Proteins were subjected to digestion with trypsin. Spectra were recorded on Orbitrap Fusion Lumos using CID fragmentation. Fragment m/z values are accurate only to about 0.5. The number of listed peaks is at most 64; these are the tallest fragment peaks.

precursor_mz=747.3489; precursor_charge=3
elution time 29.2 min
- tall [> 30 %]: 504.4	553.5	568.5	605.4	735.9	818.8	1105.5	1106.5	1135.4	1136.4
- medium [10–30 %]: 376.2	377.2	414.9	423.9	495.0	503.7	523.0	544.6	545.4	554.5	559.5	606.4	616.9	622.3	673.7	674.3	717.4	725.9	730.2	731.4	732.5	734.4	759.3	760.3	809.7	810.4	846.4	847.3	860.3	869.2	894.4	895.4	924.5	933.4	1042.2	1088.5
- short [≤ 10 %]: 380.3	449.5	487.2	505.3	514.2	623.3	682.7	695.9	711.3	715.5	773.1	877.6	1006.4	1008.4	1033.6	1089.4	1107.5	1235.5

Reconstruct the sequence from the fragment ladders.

The precursor's neutral mass is 2239.025 Da, given m/z 747.3489 and charge 3+.

We read the y series from the C-terminus, starting from water plus a proton (19.018):
y1 376.2: +357.2 = K(+229.16)
y2 504.4: +128.2 = Q
y3 605.4: +101.0 = T
y4 734.4: +129.0 = E
y5 894.4: +160.0 = C(+57.02)
y6 1008.4: +114.0 = N
y7 1105.5: +97.1 = P
Beyond the last y ion, up to the whole peptide (MH+): 1134.5 = a gap (residues unknown)

b series, N-terminal residue first, counted from a proton (1.007):
b ion 622.3: +621.3 = a gap (residues unknown)
b ion 759.3: +137.0 = H
b ion 846.4: +87.1 = S
b ion 1006.4: +160.0 = C(+57.02)
b ion 1135.4: +129.0 = E

What the steps support is [621.3]HSC[+57.0215]EPNC[+57.0215]ETQK[+229.1629]; they leave the rest open.

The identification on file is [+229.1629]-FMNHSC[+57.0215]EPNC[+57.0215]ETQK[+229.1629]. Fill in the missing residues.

[+229.1629]-FMN accounts for the 621.3 gap (calc. 621.315).
The whole peptide comes to 2239.023 Da, against 2239.025 measured.

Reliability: very high
Ions assigned:
- y1 +K[+229.1629], 376.2
- y2 +Q, 504.4
- y3 +T, 605.4
- y4 +E, 734.4
- y5 +C[+57.0215], 894.4
- y6 +N, 1008.4
- y7 +P, 1105.5
- y7++, 553.5
- y11++, 810.4
- b3 +[+229.1629]-FMN, 622.3
- b4 +H, 759.3
- b4++, 380.3
- b5 +S, 846.4
- b5++, 423.9
- b6 +C[+57.0215], 1006.4
- b6++, 503.7
- b7 +E, 1135.4
- b7++, 568.5
- b8++ +P, 616.9
- b9++ +N, 673.7
- b11++ +C[+57.0215]E, 818.8
- b12++ +T, 869.2
- y2-NH3, 487.2
- y4-NH3, 717.4
- y7-NH3, 1088.5
- y2 iso1, 505.3
- y3 iso1, 606.4
- b3 iso1, 623.3
- b4 iso1, 760.3
- y5 iso1, 895.4
- y7-NH3 iso1, 1089.4